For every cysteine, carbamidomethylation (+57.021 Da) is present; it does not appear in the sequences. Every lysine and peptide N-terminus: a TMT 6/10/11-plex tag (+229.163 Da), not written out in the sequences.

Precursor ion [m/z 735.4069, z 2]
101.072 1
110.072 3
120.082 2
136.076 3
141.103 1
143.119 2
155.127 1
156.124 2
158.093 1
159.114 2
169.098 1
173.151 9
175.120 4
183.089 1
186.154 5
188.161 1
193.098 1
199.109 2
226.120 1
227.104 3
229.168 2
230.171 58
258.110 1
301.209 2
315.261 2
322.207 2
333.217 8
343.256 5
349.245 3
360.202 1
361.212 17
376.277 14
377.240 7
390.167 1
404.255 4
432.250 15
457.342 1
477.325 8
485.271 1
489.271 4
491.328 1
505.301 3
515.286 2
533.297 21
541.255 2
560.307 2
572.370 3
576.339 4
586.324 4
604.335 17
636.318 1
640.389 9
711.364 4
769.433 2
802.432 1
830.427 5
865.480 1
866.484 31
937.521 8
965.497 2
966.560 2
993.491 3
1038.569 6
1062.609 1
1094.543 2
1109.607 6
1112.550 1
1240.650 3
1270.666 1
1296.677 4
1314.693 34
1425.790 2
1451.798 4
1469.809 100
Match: MATAPEYTK [99%]
PTMs: only the fixed ones
Elemental formula: C60[13C]8H110N12[15N]2O19S
Monoisotopic mass: 1468.8001 Da
Precursor error: -0.6 ppm
Intensity explained: 72%
Backbone bonds with an ion: 8 of 8
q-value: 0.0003
Observed mass: 1468.799 Da
Cleavage: one end was not made by the enzyme
Order not fixed by the main ion series: none
Ion assignments: 136.076 (immonium Y); 230.171 (cleaved tag); 333.217 (a_1); 361.212 (b_1); 376.277 (y_1); 390.167 (int. PEY); 404.255 (a_2); 432.250 (b_2); 477.325 (y_2); 505.301 (a_3); 515.286 (b_3-H2O); 533.297 (b_3); 576.339 (a_4); 586.324 (b_4-H2O); 604.335 (b_4); 640.389 (y_3); 769.433 (y_4); 802.432 (a_6); 830.427 (b_6); 866.484 (y_5); 937.521 (y_6); 965.497 (a_7); 993.491 (b_7); 1038.569 (y_7); 1094.543 (b_8); 1109.607 (y_8); 1469.809 (p)

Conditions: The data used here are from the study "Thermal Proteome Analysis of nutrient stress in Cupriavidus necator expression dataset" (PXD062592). Sample source (organism): Cupriavidus necator H16. Recorded for this sample: strain: H16; material: cells. Proteins were proteolysed with trypsin. Measurements were performed with Q Exactive as the instrument. These are deconvoluted peaks, so an ion of higher charge, the precursor included, can appear at its 1+ m/z.